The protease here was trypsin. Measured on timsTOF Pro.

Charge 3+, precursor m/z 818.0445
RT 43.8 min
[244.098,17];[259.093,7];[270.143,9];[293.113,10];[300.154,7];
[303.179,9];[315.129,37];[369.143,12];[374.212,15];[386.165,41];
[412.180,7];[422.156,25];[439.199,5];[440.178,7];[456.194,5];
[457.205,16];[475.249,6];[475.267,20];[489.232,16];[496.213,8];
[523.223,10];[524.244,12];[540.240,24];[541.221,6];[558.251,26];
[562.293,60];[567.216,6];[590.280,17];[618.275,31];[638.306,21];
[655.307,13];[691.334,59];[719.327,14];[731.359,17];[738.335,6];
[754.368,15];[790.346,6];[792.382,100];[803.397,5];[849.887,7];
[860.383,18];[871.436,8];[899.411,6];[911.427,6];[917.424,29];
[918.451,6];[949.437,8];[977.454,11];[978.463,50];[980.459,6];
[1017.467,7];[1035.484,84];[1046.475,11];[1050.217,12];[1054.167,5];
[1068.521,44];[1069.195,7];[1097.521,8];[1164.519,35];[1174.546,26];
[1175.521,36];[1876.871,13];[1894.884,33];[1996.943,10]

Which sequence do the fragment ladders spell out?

The neutral mass calculated from the precursor m/z 818.0445 and charge 3+ is 2451.112 Da.

Reading the y ions from the C-terminus, with water plus a proton (19.018) as the start:
y? 303.179: +284.161 = a gap that may be Q + R (this step gives no order)
y? 374.212: +71.033 = A
y? 475.267: +101.055 = T
y? 562.293: +87.026 = S
y? 691.334: +129.041 = E
y? 792.382: +101.048 = T
y? 978.463: +186.081 = W
y? 1035.484: +57.021 = G
y? 1164.519: +129.035 = E
y? 1894.884: +730.365 = an unassigned stretch
From the final y ion to the whole peptide (MH+): 557.23 = an unassigned stretch

From the N-terminus, the b series, with one proton (1.007) as its origin:
b2 244.098: +243.091 = a gap that may be D + Q, or E + N, or G + W (this step gives no order)
b3 315.129: +71.031 = A
b4 386.165: +71.036 = A
b5 457.205: +71.040 = A
b6 558.251: +101.046 = T
b7 655.307: +97.056 = P
b8 754.368: +99.061 = V
b9 917.424: +163.056 = Y
b10 1046.475: +129.051 = E
b11 1175.521: +129.046 = E

From b 1175.521, y 1164.519 and the neutral mass: 113.09 = L/I

Sequence with mass gaps: <gap 243.091>AAATPVYEELEGWTESTA<gap 284.161>. Each L may be isoleucine.

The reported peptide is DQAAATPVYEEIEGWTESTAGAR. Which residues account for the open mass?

DQ weighs 243.086, for the gap of 243.091.
GAR weighs 284.160, for the gap of 284.161.
Its calculated mass is 2451.119 Da, and the precursor gives 2451.112.

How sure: 0.99
Explained peaks: [(792.382, "y_8"), (1035.484, "y_10"), (562.293, "y_6"), (691.334, "y_7"), (978.463, "y_9"), (386.165, "b_4"), (315.129, "b_3"), (1175.521, "b_11"), (1164.519, "y_11"), (1894.884, "y_17"), (618.275, "int. PVYEE"), (917.424, "b_9"), (558.251, "b_6"), (422.156, "int. YEE"), (540.240, "b_6-H2O"), (475.267, "y_5"), (731.359, "int. PVYEEI"), (244.098, "b_2"), (489.232, "int. PVYE"), (457.205, "b_5"), (754.368, "b_8"), (374.212, "y_4"), (1876.871, "y_17-H2O"), (655.307, "b_7"), (369.143, "b_4-NH3"), (1046.475, "b_10"), (293.113, "int. YE"), (270.143, "int. ATP"), (303.179, "y_3"), (300.154, "int. IEG"), (849.887, "y_15^2"), (440.178, "b_5-NH3"), (259.093, "int. EE"), (1017.467, "y_10-H2O"), (899.411, "y_16^2"), (541.221, "b_6-NH3"), (439.199, "b_5-H2O")]